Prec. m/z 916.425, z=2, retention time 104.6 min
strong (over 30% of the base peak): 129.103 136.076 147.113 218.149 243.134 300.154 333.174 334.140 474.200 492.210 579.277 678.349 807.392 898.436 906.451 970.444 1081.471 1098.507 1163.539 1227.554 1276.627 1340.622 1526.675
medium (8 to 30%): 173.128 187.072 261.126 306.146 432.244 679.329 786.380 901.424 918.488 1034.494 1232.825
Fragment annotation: y1 +K 147.113, y2 +A 218.149, y3 +D 333.174, y4 +V 432.244, y5 +M(ox) 579.277, y6 +V 678.349, y7 +E 807.392, y8 +Y 970.444, y9 +Q 1098.507, y10 +E 1227.554, y11 +L 1340.622, y13 +GE 1526.675, b3 +SAF 306.146, b5 +GE 492.210, y1-18 129.103, y8-64 906.451, y9-17 1081.471, b5-18 474.200, internal-GE 187.072, internal-EL 243.134, internal-GEL 300.154, internal-FGE 334.140, immonium Y 136.076
Proposed sequence: SAFGELEQYEVM(ox)VDAK
Posterior probability: 99%
Next best: none close
Modified residues: oxidation on M12
Theoretical neutral mass: 1830.8346 Da
From protein: YtzB (BATR1942_12740, A0ABM5M0D2)
Protein positions: 77-92
Organism: Bacillus atrophaeus
Observed mass: 1830.835 Da
Order taken from the database: S1-F3, G4-E5

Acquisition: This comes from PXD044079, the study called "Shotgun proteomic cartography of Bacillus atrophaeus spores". Biological source: Bacillus atrophaeus ATCC 9372. Recorded for this sample: strain: ATCC 9372; material: spores; extract: SDS-PAGE single band, trypsin digest. Proteins were cut into peptides with trypsin. Mass spectrometer used: Q Exactive HF.